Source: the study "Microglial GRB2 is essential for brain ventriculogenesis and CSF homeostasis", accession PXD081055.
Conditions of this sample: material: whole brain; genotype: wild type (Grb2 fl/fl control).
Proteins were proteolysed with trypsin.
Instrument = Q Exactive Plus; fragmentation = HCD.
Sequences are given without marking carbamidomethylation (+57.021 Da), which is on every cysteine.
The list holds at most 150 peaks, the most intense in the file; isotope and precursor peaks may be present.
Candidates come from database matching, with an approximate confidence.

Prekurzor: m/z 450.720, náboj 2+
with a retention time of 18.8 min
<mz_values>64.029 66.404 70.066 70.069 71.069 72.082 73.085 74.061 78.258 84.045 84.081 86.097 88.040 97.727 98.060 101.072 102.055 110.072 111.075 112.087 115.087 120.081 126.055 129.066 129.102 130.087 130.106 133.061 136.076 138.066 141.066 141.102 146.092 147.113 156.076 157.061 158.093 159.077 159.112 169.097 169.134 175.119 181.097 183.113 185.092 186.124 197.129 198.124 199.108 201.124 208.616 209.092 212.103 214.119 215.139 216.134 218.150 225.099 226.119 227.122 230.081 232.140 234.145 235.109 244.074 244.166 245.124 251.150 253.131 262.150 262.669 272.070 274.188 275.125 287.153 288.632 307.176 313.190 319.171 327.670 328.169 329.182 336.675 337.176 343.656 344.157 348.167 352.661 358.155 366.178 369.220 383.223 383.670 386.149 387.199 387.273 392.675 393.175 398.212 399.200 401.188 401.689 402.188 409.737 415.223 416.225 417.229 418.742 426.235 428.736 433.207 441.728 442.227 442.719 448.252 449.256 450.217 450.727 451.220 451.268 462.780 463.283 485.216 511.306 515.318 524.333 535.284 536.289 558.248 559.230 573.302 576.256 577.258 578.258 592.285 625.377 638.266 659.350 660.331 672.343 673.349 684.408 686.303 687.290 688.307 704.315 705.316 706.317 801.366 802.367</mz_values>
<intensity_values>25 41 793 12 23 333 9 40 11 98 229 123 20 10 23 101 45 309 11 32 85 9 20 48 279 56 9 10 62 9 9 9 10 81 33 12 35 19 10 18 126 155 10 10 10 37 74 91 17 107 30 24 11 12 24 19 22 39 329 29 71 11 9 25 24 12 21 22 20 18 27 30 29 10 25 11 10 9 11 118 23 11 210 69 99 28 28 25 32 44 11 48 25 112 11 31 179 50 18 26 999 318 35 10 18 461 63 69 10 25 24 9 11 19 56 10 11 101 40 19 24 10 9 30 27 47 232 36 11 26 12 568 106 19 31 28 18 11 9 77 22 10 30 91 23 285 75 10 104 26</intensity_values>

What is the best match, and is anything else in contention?
VPQCPSGR (confidence 0.98)

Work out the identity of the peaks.
  70.066 imm. P
  71.069 imm. P isotope
  72.082 imm. V
  73.085 imm. V isotope
  84.045 imm. Q-NH3
  101.072 imm. Q
  112.087 imm. R-NH3
  158.093 y1-NH3
  169.134 a2
  175.119 y1
  185.092 internal PS
  197.129 b2
  198.124 internal PQ-CO
  208.616 y4²⁺
  226.119 internal PQ
  227.122 internal PQ isotope
  232.140 y2
  288.632 y5²⁺
  307.176 b3-H2O
  319.171 y3
  343.656 y6-H2O²⁺
  344.157 y6-H2O²⁺ isotope
  352.661 y6²⁺
  386.149 internal PQC
  392.675 y7-NH3²⁺
  393.175 y7-NH3²⁺ isotope
  398.212 y4-H2O
  399.200 y4-NH3
  401.188 y7²⁺
  401.689 y7²⁺ isotope
  402.188 y7²⁺ 2nd isotope
  416.225 y4
  417.229 y4 isotope
  485.216 b4
  558.248 y5-H2O
  559.230 y5-NH3
  576.256 y5
  577.258 y5 isotope
  578.258 y5 2nd isotope
  686.303 y6-H2O
  687.290 y6-NH3
  704.315 y6
  705.316 y6 isotope
  706.317 y6 2nd isotope
  801.366 y7
  802.367 y7 isotope

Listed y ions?
y1, y2, y3, y4, y5, y6 and y7.

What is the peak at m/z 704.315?
Ion y6 is the peak at m/z 704.315: the last 6 residues (QCPSGR), charge 1+.

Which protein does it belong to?
Proteasomal ubiquitin receptor ADRM1 (Adrm1, Q9JKV1), residues 85 to 92; it is shared, with other genes numbering 1.